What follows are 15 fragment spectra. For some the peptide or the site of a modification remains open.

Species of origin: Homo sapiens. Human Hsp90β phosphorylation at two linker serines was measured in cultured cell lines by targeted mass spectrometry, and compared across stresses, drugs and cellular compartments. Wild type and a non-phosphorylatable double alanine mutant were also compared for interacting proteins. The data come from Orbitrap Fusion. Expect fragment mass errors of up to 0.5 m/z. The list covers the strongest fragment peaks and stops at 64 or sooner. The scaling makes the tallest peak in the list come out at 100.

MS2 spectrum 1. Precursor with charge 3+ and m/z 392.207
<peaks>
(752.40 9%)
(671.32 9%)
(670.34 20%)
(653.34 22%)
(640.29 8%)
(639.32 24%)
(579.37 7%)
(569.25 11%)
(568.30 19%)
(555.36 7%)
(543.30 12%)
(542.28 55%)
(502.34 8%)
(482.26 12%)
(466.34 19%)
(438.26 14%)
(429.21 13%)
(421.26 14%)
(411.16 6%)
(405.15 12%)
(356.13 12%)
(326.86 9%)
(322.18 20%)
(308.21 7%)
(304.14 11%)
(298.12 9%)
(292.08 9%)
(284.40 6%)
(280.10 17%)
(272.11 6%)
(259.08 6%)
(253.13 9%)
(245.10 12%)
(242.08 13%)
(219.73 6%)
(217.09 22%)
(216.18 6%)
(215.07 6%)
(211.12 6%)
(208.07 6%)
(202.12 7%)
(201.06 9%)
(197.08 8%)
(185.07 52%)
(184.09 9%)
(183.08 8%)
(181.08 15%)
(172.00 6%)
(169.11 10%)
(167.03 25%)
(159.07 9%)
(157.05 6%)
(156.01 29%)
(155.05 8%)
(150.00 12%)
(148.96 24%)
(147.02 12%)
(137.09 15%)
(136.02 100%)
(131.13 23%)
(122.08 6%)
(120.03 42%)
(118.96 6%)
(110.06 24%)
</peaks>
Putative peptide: YQMLAFVHR[Label:13C(6)15N(4)] (prob. 99%)
Annotation: 136.02 = imm. Y, 185.07 = y1, 120.03 = imm. F, 110.06 = imm. H, 639.32 = y5, 322.18 = y2, 568.30 = y4, 421.26 = y3, 405.15 = b3-18, 304.14 = b5(2+) or y2-18, 752.40 = y6, 292.08 = b2, 640.29 = y5 isotope, 211.12 = y3(2+)

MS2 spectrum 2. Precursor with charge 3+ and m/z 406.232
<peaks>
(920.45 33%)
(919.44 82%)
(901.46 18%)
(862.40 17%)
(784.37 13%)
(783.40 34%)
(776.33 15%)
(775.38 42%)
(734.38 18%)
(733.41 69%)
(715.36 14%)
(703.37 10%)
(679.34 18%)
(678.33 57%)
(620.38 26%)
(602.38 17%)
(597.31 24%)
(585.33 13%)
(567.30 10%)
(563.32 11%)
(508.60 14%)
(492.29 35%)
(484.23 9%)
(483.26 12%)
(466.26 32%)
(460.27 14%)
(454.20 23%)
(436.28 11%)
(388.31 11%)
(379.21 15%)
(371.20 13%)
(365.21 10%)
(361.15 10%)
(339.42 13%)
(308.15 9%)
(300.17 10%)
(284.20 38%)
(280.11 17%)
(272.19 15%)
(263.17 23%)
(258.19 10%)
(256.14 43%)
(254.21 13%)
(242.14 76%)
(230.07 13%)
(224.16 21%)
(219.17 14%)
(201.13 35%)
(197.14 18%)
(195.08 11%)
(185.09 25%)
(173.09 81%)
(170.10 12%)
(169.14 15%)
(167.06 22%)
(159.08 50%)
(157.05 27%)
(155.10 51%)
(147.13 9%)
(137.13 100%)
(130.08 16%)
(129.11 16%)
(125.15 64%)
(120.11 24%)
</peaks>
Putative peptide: LSPWIR[Label:13C(6)15N(4)]PDSK[Label:13C(6)15N(2)] (prob. 99%)
Annotation: 137.13 = y1-18, 919.44 = y7, 173.09 = a2, 242.14 = y2, 733.41 = y6, 155.10 = y1, 159.08 = imm. W, 201.13 = b2, 920.45 = y7 isotope, 466.26 = b4-18, 620.38 = y5, 597.31 = b5, 454.20 = y4, 224.16 = y2-18, 734.38 = y6 isotope, 280.11 = b3-18, 460.27 = y7(2+)

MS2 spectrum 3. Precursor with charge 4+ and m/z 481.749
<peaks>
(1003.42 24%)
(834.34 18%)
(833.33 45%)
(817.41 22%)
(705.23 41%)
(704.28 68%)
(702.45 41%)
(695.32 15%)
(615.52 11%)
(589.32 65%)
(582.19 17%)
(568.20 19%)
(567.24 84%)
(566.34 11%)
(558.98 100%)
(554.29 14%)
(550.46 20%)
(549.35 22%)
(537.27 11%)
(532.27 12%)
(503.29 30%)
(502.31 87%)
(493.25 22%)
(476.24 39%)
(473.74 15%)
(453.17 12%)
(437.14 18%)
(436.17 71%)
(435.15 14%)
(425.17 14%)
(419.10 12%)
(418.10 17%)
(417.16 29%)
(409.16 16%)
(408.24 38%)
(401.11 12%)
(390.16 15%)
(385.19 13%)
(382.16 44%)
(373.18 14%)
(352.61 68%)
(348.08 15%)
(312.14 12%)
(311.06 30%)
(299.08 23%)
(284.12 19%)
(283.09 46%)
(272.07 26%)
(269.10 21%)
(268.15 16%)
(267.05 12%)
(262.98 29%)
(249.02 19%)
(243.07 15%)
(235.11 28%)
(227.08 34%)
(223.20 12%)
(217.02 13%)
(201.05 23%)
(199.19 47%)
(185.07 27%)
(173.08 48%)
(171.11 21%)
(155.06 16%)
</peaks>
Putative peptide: FYAAEIILGLEHMHNR[Label:13C(6)15N(4)] (prob. 99%)
Annotation: 558.98 = y9(2+), 502.31 = y8(2+), 567.24 = y4, 436.17 = y3, 352.61 = y5(2+), 704.28 = y5, 283.09 = a2, 833.33 = y6, 382.16 = b3, 311.06 = b2, 417.16 = y6(2+), 185.07 = y1, 1003.42 = y8, 299.08 = y2, 568.20 = y4 isotope, 437.14 = y3 isotope, 834.34 = y6 isotope, 582.19 = b5, 473.74 = y7(2+), 695.32 = b6, 435.15 = b4-18, 425.17 = a4, 453.17 = b4, 537.27 = b10-18(2+), 615.52 = y10(2+)

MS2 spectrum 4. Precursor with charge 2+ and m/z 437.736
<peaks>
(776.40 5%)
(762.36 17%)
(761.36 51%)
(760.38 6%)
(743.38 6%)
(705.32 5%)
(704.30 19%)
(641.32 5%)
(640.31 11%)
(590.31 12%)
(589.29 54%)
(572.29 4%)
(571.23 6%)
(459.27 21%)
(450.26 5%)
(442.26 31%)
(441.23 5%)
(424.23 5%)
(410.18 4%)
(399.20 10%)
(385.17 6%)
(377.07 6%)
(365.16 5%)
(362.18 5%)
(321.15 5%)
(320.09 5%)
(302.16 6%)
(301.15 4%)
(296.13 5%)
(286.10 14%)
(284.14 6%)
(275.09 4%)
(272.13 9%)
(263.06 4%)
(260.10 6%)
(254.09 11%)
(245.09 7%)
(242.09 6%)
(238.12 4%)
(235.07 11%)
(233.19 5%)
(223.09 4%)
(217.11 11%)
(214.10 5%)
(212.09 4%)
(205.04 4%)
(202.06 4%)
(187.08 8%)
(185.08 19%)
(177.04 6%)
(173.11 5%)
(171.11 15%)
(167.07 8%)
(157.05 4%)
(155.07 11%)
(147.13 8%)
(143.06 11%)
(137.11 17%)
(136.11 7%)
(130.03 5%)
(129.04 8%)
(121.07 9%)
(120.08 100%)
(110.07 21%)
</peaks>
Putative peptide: LGDFGLSR[Label:13C(6)15N(4)] (prob. 99%)
Annotation: 120.08 = imm. F, 589.29 = y5, 761.36 = y7, 442.26 = y4, 704.30 = y6, 185.08 = y1, 762.36 = y7 isotope, 171.11 = b2, 286.10 = b3, 590.31 = y5 isotope, 254.09 = y2-18, 143.06 = a2, 272.13 = y2, 167.07 = y1-18, 385.17 = y3, 743.38 = y7-18, 571.23 = y5-18, 424.23 = y4-18, 705.32 = y6 isotope

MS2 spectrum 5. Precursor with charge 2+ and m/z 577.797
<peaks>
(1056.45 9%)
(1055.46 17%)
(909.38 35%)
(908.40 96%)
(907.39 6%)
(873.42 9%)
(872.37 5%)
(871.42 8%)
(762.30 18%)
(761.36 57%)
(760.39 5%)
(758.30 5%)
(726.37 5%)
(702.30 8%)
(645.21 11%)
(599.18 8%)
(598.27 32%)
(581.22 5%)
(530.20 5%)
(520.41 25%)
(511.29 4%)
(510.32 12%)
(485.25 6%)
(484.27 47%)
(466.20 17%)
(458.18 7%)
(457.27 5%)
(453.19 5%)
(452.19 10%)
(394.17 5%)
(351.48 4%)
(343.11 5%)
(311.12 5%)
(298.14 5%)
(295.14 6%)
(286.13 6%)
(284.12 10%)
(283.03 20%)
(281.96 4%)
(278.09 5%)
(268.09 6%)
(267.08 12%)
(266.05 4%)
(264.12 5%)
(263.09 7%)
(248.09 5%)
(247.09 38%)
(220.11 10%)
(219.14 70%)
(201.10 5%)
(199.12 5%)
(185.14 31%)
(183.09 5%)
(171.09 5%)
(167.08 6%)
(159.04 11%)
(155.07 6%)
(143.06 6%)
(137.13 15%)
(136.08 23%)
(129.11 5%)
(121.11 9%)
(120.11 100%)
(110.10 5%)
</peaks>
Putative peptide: VFFYNPTTR[Label:13C(6)15N(4)] (prob. 99%)
Annotation: 120.11 = imm. F, 908.40 = y7, 219.14 = a2, 761.36 = y6, 484.27 = y4, 247.09 = b2, 909.38 = y7 isotope, 598.27 = y5, 185.14 = y1, 136.08 = imm. Y, 762.30 = y6 isotope, 1055.46 = y8, 466.20 = y4-18, 1056.45 = y8 isotope, 599.18 = y5 isotope, 485.25 = y4 isotope, 167.08 = y1-18, 286.13 = y2, 394.17 = b3, 581.22 = y5-17

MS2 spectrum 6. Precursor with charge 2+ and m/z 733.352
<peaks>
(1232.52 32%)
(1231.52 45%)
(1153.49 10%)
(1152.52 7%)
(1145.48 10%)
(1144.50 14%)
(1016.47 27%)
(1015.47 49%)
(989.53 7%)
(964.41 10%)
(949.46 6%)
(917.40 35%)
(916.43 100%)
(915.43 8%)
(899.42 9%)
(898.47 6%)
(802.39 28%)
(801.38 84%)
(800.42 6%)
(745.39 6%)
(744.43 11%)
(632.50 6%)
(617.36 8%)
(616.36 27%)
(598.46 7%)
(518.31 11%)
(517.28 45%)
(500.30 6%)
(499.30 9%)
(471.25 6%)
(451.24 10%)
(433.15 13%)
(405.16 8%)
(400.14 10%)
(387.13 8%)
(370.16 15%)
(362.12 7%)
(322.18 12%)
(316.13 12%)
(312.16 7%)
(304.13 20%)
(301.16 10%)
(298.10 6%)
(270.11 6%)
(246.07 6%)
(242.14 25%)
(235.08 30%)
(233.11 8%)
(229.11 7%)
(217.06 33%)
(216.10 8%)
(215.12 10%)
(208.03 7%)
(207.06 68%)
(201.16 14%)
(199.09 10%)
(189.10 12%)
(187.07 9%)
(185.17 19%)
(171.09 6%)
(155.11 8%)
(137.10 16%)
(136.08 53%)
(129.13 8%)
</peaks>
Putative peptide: AYSEVDGQVFQGR[Label:13C(6)15N(4)] (prob. 99%)
Annotation: 916.43 = y8, 801.38 = y7, 207.06 = a2, 136.08 = imm. Y, 1015.47 = y9, 1231.52 = y11, 517.28 = y4, 917.40 = y8 isotope, 217.06 = b2-18, 1232.52 = y11 isotope, 235.08 = b2, 802.39 = y7 isotope, 616.36 = y5, 1016.47 = y9 isotope, 242.14 = y2, 304.13 = b3-18, 185.17 = y1, 370.16 = y3, 1144.50 = y10, 433.15 = b4-18, 322.18 = b3, 744.43 = y6, 518.31 = y4 isotope, 451.24 = b4, 1145.48 = y10 isotope, 499.30 = y4-18 or y9-18(2+), 899.42 = y8-17, 617.36 = y5 isotope, 898.47 = y8-18, 949.46 = b9, 745.39 = y6 isotope

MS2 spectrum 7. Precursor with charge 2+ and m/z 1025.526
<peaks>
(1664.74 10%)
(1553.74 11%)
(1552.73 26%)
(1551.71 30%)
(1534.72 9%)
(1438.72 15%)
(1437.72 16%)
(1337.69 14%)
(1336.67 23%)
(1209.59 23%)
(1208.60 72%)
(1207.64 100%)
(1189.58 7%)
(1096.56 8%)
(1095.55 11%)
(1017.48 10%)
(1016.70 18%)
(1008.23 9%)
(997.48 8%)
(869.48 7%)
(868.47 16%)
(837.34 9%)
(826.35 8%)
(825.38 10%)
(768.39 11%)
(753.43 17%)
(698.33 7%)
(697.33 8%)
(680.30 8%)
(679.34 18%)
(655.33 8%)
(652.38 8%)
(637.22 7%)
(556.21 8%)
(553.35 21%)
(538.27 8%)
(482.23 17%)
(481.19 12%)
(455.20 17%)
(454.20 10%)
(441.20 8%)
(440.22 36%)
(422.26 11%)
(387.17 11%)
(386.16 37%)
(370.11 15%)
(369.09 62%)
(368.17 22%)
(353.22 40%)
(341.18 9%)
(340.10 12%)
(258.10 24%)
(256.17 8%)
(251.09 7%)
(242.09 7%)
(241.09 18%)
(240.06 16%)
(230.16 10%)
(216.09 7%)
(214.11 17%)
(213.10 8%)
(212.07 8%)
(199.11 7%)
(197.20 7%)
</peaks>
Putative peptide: QEQINTEPLEDTVLSPTK[Label:13C(6)15N(2)] (prob. 99%)
Annotation: 1207.64 = y11, 1208.60 = y11 isotope, 369.09 = b3-17, 353.22 = y3, 386.16 = b3, 440.22 = y4, 1551.71 = y14, 1552.73 = y14 isotope, 258.10 = b2, 1336.67 = y12, 368.17 = b3-18, 553.35 = y5, 1016.70 = prec-18(2+), 241.09 = b2-17, 753.43 = y7, 482.23 = b4-17, 868.47 = y8, 1437.72 = y13, 240.06 = b2-18, 370.11 = b3-17 isotope, 1438.72 = y13 isotope, 1337.69 = y12 isotope, 481.19 = b4-18, 387.17 = b3 isotope, 422.26 = y4-18, 230.16 = a2, 825.38 = b7-18, 1664.74 = y15, 1534.72 = y14-17, 256.17 = y2, 652.38 = y6, 997.48 = y9, 697.33 = b6-17, 441.20 = y4 isotope, 1189.58 = y11-18, 869.48 = y8 isotope

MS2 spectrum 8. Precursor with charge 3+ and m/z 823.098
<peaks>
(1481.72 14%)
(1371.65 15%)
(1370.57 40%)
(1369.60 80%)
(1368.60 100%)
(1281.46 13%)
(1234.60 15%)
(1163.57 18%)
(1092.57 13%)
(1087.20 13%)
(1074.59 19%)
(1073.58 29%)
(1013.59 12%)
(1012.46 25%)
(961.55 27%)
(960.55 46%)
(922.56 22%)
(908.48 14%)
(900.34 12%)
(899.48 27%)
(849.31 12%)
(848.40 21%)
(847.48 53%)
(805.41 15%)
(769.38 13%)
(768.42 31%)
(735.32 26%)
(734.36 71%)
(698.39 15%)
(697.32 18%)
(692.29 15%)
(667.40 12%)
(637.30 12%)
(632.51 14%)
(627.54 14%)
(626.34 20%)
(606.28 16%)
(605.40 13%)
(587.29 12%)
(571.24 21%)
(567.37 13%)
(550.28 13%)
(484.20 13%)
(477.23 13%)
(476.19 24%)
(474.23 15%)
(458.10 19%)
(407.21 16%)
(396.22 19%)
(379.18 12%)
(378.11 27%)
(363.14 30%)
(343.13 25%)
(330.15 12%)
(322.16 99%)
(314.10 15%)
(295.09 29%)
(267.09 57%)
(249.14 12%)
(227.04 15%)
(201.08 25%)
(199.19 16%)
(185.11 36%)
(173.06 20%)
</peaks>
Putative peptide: ADK[Label:13C(6)15N(2)]DQANDGLSSALLILYLDSAR[Label:13C(6)15N(4)] (prob. 99%)
Annotation: 734.36 = y6, 847.48 = y7, 960.55 = y8, 185.11 = y1, 295.09 = a3, 1073.58 = y9, 961.55 = y8 isotope, 735.32 = y6 isotope, 343.13 = y3, 571.24 = y5, 458.10 = y4, 1074.59 = y9 isotope, 632.51 = b13-18(2+), 1281.46 = b13, 637.30 = b6

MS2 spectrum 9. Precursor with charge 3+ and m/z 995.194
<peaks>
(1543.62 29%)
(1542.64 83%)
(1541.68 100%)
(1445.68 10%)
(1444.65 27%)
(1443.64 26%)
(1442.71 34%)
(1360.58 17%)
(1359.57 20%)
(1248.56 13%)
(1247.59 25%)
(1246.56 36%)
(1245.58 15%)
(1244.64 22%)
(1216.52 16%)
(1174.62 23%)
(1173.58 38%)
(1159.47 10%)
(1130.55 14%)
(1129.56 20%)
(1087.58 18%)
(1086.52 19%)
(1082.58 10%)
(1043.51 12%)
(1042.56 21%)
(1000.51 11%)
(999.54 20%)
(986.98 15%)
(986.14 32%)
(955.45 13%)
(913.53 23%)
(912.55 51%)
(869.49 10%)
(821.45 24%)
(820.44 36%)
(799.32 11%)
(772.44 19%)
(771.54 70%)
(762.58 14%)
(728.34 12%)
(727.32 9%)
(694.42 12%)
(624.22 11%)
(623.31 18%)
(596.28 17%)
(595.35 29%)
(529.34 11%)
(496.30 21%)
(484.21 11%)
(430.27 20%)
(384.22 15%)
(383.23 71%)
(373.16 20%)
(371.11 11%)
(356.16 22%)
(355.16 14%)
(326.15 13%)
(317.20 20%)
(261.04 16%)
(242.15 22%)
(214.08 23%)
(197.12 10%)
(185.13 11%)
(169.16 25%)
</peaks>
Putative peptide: unidentified

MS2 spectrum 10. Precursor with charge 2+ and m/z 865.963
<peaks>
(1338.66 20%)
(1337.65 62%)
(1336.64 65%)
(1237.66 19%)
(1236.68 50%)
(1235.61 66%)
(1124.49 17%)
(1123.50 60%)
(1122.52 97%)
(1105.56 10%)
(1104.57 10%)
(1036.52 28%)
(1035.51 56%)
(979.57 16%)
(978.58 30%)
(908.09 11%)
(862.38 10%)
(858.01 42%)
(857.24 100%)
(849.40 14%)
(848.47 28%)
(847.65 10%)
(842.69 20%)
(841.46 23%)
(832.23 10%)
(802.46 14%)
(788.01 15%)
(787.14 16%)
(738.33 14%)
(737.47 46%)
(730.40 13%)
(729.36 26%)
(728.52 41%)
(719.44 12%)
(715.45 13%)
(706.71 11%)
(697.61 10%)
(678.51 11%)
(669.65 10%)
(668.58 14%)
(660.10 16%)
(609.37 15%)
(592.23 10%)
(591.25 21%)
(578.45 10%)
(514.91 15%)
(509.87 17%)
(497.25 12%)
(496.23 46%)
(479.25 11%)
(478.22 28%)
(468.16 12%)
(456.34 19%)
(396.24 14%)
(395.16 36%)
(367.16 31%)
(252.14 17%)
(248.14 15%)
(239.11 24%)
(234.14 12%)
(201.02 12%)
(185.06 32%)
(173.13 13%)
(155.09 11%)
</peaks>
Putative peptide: ASVHTLSGHTNAVATVR[Label:13C(6)15N(4)] (prob. 99%)
Annotation: 857.24 = prec-18(2+), 1122.52 = y11, 1235.61 = y12, 1336.64 = y13, 1337.65 = y13 isotope, 1123.50 = y11 isotope, 1035.51 = y10, 1236.68 = y12 isotope, 496.23 = b5, 737.47 = y14(2+), 728.52 = y14-18(2+), 395.16 = b4, 185.06 = y1, 367.16 = a4 or y3-18, 978.58 = y9, 478.22 = b5-18, 1036.52 = y10 isotope, 841.46 = y8, 591.25 = b6-18, 456.34 = y4, 979.57 = y9 isotope, 787.14 = y15(2+), 609.37 = b6 or y6-17, 497.25 = b5 isotope, 468.16 = a5, 479.25 = b5-18 isotope, 1104.57 = y11-18, 592.23 = b6-18 isotope, 862.38 = a9

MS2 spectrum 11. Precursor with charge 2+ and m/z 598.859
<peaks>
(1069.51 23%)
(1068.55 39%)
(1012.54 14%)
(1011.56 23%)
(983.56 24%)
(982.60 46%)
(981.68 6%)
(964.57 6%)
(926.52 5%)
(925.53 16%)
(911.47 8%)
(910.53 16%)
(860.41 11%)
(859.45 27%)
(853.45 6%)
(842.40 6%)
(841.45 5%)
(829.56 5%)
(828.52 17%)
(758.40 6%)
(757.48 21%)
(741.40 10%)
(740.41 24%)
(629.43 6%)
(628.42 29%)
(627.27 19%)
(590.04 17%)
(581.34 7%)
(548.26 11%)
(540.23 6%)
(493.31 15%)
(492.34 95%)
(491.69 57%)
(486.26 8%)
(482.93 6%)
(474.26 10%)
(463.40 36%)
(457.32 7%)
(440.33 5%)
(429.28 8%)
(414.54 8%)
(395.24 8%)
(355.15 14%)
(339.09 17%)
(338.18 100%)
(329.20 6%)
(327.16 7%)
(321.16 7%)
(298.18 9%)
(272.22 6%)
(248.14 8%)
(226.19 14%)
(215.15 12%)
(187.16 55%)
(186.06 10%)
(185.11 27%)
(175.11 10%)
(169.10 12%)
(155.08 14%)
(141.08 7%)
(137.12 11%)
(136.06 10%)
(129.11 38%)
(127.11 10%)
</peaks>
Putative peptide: TLGPAEK[Label:13C(6)15N(2)]PPLR[Label:13C(6)15N(4)] (prob. 99%)
Annotation: 492.34 = y4, 491.69 = y9(2+), 187.16 = a2, 982.60 = y9, 463.40 = y8(2+), 628.42 = y5, 185.11 = y1, 983.56 = y9 isotope, 740.41 = y6-17, 757.48 = y6, 590.04 = prec-18(2+), 828.52 = y7, 925.53 = y8, 493.31 = y4 isotope, 215.15 = b2, 548.26 = y10(2+), 741.40 = y6-17 isotope, 474.26 = y4-18, 298.18 = y2, 395.24 = y3, 758.40 = y6 isotope, 629.43 = y5 isotope, 272.22 = b3, 964.57 = y9-18, 482.93 = y9-18(2+), 440.33 = b5, 829.56 = y7 isotope, 926.52 = y8 isotope

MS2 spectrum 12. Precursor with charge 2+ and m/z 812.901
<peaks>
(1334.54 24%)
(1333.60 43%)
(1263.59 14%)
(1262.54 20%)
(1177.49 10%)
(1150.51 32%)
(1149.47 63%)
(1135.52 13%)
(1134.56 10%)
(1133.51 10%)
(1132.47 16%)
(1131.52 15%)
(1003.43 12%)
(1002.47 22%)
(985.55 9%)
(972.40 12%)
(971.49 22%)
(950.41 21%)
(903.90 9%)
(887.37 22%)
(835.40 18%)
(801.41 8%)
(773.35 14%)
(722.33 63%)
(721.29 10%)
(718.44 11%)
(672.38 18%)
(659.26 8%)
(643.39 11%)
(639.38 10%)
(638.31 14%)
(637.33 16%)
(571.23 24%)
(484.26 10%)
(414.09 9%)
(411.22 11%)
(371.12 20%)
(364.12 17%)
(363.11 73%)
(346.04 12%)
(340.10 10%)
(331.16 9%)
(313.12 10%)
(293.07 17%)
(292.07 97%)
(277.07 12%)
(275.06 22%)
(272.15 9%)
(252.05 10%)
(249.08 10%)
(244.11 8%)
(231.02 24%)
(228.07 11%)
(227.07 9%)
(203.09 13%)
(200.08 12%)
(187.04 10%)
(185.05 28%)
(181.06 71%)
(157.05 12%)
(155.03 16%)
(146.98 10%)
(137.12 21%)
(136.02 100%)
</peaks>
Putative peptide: YQAIFDNTTSLTDK[Label:13C(6)15N(2)] (prob. 99%)
Annotation: 292.07 = b2, 363.11 = b3, 722.33 = y13-18(2+), 1149.47 = y10, 1333.60 = y12, 1150.51 = y10 isotope, 1334.54 = y12 isotope, 571.23 = y5, 275.06 = b2-17, 1002.47 = y9, 887.37 = y8, 1262.54 = y11, 371.12 = y3, 672.38 = y6, 364.12 = b3 isotope, 155.03 = y1, 1132.47 = y10-17, 1131.52 = y10-18, 1263.59 = y11 isotope, 773.35 = y7, 346.04 = b3-17, 1003.43 = y9 isotope, 1133.51 = y10-17 isotope, 484.26 = y4, 721.29 = b6-17, 252.05 = y2-18

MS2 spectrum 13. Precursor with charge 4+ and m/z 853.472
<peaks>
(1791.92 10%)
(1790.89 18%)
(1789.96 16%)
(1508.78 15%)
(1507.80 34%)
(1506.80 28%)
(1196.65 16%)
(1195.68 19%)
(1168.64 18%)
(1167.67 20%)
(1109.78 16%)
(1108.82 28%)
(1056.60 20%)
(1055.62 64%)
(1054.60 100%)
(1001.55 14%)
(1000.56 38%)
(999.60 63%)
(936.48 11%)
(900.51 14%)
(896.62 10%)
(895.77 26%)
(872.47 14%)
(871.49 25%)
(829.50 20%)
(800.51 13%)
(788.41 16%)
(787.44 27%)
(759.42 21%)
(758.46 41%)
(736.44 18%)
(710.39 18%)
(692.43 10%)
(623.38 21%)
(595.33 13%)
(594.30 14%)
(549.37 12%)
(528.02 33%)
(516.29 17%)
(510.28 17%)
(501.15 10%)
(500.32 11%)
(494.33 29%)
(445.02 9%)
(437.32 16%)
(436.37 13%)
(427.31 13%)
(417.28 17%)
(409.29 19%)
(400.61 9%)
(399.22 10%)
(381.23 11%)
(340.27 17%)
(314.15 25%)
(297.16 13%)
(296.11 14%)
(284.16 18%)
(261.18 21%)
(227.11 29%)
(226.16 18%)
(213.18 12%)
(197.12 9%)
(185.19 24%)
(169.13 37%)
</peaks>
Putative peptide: no reliable match

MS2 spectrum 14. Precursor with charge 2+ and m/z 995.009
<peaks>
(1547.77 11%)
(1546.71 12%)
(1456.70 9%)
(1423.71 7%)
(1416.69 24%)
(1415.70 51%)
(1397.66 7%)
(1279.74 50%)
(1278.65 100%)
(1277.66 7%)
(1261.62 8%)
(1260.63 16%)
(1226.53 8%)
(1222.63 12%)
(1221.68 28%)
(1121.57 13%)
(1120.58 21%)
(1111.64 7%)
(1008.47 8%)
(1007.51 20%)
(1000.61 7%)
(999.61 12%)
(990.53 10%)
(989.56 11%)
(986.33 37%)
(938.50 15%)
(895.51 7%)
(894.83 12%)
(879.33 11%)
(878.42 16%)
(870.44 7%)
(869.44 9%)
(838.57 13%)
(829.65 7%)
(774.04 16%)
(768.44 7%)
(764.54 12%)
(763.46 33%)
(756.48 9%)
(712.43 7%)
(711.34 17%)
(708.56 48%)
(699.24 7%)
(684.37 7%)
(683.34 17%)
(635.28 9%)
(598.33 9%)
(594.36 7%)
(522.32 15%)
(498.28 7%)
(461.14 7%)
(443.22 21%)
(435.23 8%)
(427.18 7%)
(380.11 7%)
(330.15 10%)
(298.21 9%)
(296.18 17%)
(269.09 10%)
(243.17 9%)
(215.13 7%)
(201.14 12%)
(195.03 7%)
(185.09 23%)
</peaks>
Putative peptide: ISIEMHGTLEDQLSHLR[Label:13C(6)15N(4)] (prob. 99%)
Annotation: 1278.65 = y11, 1415.70 = y12, 1279.74 = y11 isotope, 708.56 = y12(2+), 986.33 = prec-18(2+), 763.46 = y6, 1221.68 = y10, 1416.69 = y12 isotope, 185.09 = y1, 443.22 = b4, 1120.58 = y9, 1007.51 = y8, 683.34 = a6, 711.34 = b6, 296.18 = b3-18, 878.42 = y7, 774.04 = y13(2+), 1260.63 = y11-18, 522.32 = y4, 938.50 = y16(2+), 838.57 = y14(2+), 1121.57 = y9 isotope, 1546.71 = y13, 764.54 = y6 isotope, 1222.63 = y10 isotope, 201.14 = b2, 894.83 = y15(2+), 879.33 = y7 isotope, 1547.77 = y13 isotope, 989.56 = y8-18, 869.44 = b8, 298.21 = y2, 635.28 = y5, 435.23 = y3, 1008.47 = y8 isotope, 1226.53 = b11, 1111.64 = b10, 768.44 = b7, 1397.66 = y12-18, 870.44 = b8 isotope, 699.24 = y12-18(2+), 712.43 = b6 isotope

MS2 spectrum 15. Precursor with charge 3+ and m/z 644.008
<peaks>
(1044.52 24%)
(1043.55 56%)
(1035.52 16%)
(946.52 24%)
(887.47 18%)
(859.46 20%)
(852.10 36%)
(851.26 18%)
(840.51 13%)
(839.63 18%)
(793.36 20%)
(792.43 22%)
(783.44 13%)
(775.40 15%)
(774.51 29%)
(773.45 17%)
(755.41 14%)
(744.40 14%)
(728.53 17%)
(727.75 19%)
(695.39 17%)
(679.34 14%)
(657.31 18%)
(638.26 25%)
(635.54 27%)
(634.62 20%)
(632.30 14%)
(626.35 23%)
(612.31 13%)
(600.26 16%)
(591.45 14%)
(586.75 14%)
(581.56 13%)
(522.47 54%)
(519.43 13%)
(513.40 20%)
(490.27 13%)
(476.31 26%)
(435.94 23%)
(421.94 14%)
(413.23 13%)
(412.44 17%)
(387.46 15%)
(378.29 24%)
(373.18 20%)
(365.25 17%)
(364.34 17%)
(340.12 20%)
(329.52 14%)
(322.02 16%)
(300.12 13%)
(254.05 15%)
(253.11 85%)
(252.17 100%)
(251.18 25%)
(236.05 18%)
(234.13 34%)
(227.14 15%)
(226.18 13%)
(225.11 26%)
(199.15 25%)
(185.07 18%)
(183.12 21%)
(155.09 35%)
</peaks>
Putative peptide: DHSK[Label:13C(6)15N(2)]PISNPSDNK[Label:13C(6)15N(2)]ELPK[Label:13C(6)15N(2)] (prob. 99%)
Annotation: 252.17 = y2, 1043.55 = y9, 522.47 = y9(2+), 155.09 = y1, 234.13 = y2-18, 774.51 = b14-18(2+), 225.11 = a2, 476.31 = b4 or y4-18, 638.26 = prec-18(3+), 1044.52 = y9 isotope, 946.52 = y8, 183.12 = y3(2+), 859.46 = y7, 340.12 = b3, 839.63 = y15(2+), 887.47 = b8, 773.45 = b7, 365.25 = y3, 679.34 = y12(2+), 755.41 = b7-18, 744.40 = y6, 783.44 = b14(2+)